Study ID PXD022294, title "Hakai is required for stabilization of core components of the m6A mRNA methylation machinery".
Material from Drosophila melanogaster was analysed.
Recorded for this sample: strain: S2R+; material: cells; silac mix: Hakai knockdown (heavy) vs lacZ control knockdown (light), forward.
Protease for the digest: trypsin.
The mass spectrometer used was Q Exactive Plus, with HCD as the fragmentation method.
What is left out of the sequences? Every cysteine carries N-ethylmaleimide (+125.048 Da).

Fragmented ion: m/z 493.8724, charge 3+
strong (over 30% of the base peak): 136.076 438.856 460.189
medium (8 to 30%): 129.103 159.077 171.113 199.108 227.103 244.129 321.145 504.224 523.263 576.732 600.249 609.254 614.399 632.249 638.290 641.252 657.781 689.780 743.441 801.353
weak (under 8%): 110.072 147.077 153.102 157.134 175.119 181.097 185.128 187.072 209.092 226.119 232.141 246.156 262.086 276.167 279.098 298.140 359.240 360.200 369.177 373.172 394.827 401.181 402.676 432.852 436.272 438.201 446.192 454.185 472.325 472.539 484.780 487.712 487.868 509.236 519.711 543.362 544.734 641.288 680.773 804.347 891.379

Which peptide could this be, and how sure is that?
TPENM[+15.9949]SYHCTR (confidence 0.99)

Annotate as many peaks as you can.
| m/z | ion |
|---|---|
| 110.07 | imm. H |
| 136.08 | imm. Y |
| 171.11 | a2 |
| 175.12 | y1 |
| 181.10 | b2-H2O |
| 199.11 | b2 |
| 276.17 | y2 |
| 321.15 | y4²⁺ |
| 402.68 | y5²⁺ |
| 446.19 | y6²⁺ |
| 460.19 | y10³⁺ |
| 472.54 | precursor-CH4SO³⁺ |
| 487.71 | y7-CH4SO²⁺ |
| 487.87 | precursor-H2O³⁺ |
| 504.22 | y3 |
| 519.71 | y7²⁺ |
| 544.73 | y8-CH4SO²⁺ |
| 576.73 | y8²⁺ |
| 609.25 | y9-CH4SO²⁺ |
| 632.25 | y9-H2O²⁺ |
| 641.25 | y9²⁺ |
| 641.29 | y4 |
| 657.78 | y10-CH4SO²⁺ |
| 680.77 | y10-H2O²⁺ |
| 689.78 | y10²⁺ |
| 804.35 | y5 |
| 891.38 | y6 |
Probable second peptide in the scan: DKEAAIIAR (2+, m/z 493.79): b2 244.13, y2 246.16, y3 359.24, b3 373.17, y4 472.33, y5 543.36, y6 614.40, y7 743.44